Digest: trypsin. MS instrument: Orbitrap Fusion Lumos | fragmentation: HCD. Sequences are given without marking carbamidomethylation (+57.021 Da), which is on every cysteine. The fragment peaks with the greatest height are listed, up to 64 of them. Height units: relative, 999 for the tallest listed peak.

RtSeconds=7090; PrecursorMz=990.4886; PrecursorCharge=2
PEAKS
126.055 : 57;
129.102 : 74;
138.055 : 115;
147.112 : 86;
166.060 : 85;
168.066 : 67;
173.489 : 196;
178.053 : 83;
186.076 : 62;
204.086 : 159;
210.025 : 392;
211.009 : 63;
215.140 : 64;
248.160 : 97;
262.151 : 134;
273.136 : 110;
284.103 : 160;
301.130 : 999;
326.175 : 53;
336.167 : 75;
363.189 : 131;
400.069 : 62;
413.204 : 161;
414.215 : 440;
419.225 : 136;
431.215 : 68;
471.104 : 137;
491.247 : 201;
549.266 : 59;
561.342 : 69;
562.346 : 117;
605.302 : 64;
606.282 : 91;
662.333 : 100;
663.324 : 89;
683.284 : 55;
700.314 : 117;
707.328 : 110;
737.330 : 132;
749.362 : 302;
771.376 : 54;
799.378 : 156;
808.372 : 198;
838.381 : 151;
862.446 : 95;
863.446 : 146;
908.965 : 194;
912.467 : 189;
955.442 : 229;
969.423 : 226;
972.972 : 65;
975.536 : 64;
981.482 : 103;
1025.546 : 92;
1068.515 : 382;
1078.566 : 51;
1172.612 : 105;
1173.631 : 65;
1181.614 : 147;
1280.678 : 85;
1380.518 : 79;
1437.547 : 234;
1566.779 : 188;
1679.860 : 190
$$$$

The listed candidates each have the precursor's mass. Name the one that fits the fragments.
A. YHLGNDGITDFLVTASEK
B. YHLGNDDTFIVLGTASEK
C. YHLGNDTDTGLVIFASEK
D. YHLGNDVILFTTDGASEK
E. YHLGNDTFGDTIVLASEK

D (YHLGNDVILFTTDGASEK). The number of matched b and y ions is 9 for A, 9 for B, 9 for C, 20 for D and 10 for E.

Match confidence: almost certain
Annotation:
| m/z | ion |
|---|---|
| 129.102 | y1-H2O |
| 147.112 | y1 |
| 273.136 | a2 |
| 301.130 | b2 |
| 363.189 | y3 |
| 414.215 | b3 |
| 491.247 | y5 |
| 606.282 | y6 |
| 683.284 | b6-NH3 |
| 700.314 | b6 |
| 707.328 | y7 |
| 799.378 | b7 |
| 808.372 | y8 |
| 908.965 | y17++ |
| 912.467 | b8 |
| 955.442 | y9 |
| 981.482 | parent-H2O++ |
| 1025.546 | b9 |
| 1068.515 | y10 |
| 1172.612 | b10 |
| 1181.614 | y11 |
| 1280.678 | y12 |
| 1566.779 | y15 |
| 1679.860 | y16 |